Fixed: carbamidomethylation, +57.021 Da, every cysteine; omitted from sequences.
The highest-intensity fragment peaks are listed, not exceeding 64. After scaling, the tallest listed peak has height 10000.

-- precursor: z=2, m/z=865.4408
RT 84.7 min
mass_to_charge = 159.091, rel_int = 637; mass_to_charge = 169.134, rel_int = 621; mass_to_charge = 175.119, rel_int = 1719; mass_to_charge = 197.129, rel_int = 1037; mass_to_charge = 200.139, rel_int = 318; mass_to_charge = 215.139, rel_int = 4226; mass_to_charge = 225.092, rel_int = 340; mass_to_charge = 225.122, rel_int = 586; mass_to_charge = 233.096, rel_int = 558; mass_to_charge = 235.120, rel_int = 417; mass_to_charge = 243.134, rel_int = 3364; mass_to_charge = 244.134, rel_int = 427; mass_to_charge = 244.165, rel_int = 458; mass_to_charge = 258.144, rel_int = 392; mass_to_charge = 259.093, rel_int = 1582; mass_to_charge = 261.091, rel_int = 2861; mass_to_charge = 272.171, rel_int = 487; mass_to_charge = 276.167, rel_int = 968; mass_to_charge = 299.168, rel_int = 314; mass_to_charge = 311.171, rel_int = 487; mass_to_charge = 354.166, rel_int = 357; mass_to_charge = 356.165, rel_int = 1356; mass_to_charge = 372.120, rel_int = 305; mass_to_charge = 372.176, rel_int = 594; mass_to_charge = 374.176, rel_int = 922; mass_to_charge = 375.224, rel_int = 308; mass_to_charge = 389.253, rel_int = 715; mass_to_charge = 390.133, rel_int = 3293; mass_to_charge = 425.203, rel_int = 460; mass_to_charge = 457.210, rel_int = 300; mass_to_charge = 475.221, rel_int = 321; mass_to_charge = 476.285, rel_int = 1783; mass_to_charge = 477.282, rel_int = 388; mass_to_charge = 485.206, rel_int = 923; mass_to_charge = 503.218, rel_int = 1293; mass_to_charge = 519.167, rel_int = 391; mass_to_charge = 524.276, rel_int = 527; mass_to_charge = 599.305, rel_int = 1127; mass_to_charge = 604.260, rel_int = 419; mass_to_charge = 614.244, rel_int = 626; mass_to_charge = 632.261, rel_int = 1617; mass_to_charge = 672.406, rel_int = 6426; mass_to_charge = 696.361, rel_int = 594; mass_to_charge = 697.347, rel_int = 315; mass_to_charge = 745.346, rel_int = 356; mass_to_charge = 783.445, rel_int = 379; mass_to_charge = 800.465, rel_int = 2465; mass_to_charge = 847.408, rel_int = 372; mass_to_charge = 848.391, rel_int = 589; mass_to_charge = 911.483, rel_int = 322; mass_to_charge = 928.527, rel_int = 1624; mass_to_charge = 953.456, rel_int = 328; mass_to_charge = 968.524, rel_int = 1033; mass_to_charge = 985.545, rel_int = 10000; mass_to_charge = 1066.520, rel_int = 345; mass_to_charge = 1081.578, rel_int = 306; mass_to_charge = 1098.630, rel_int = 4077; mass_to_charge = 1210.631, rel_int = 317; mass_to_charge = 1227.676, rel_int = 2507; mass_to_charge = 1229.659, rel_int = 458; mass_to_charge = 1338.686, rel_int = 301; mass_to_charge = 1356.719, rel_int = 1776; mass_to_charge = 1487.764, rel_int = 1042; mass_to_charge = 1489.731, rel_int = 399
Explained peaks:
985.545  y9
672.406  y6
215.139  a2
1098.630  y10
243.134  b2
390.133  internal MEE
261.091  internal ME
1227.676  y11
800.465  y7
476.285  y4
1356.719  y12
175.119  y1
928.527  y8
632.261  b5
259.093  internal EE
356.165  b3-H2O
503.218  b4
1487.764  y13
197.129  internal PV
968.524  y9-NH3
276.167  y2
485.206  b4-H2O
374.176  b3
389.253  y3
614.244  b5-H2O
169.134  internal PV-CO
372.176  internal EEI
225.122  b2-H2O
233.096  internal ME-CO
783.445  y7-NH3
354.166  internal EEI-H2O
745.346  b6
475.221  a4
Likeliest peptide: EIMEEIGQQPVSLTR (high, 99%)
Chemical formula: C73H124N20O26S
Error: -2.7 ppm
Share of listed intensity explained: 83%
Protein: Lambda-crystallin-like protein (101740023, A0A8R1WNR1)
Residues: 175-189
Measured neutral mass: 1728.867 Da

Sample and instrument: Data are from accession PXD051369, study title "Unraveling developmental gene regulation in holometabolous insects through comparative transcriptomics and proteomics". Origin (species): Bombyx mori. Proteins were proteolysed with trypsin. The spectra come from Orbitrap Exploris 480, and fragmentation was by HCD.